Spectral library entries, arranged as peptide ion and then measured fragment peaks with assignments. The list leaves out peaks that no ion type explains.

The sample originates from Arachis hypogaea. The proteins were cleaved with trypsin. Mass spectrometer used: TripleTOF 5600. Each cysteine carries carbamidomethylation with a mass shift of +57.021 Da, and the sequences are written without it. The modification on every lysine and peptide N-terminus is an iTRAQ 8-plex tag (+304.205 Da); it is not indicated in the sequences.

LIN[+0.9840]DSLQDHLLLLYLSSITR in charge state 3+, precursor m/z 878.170
305.2155 67 whole tag
390.3052 40 a1+
418.2886 100 b1+
420.2389 23 y7++
459.2502 32 y4-NH3+
531.3817 22 b2+
646.4171 23 b3+
676.4039 80 y6+
761.4312 33 b4+
839.4515 52 y7+
848.4664 33 b5+
961.5577 34 b6+
1178.7346 19 y10+
1291.7981 19 y11+
1341.7118 42 b9+
1454.7631 39 b10+
Match confidence: 0.98